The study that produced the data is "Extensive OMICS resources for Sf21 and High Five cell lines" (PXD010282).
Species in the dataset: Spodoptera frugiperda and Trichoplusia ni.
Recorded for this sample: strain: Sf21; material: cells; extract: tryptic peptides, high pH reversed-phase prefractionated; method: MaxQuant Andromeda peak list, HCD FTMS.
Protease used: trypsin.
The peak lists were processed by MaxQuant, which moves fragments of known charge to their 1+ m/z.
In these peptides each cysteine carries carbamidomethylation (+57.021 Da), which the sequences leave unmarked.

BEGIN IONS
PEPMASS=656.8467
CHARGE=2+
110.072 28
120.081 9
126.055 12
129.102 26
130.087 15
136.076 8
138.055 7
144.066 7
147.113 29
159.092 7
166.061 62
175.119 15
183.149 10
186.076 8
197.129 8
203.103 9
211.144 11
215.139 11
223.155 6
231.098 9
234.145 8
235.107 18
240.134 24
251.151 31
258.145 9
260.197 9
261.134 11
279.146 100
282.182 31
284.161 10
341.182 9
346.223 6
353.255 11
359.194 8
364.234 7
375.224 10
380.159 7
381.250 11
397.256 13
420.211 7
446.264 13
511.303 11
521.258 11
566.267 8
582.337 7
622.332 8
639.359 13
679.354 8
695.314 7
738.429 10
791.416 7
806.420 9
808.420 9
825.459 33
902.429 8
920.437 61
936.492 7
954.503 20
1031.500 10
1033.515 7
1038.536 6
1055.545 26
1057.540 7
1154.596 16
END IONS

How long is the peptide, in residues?
Number of residues: 12.

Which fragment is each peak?
825.459 y7; 147.113 y1; 110.072 immonium H; 1055.545 y9; 129.102 y1-18; 240.134 b3-18; 954.503 y8; 130.087 y1-17; 397.256 y3; 639.359 y5; 511.303 y4; 738.429 y6; 260.197 y2; 258.145 b3; 341.182 b4-18; 622.332 y5-17; 359.194 b4; 936.492 y8-18

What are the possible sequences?
GSLTESVQNHIK
Chance of being right: 99%

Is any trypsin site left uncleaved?
No, none.

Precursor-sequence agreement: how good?
The theoretical value, m/z 656.8464, yields a relative error of +0.4 ppm.

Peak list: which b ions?
b3 and b4.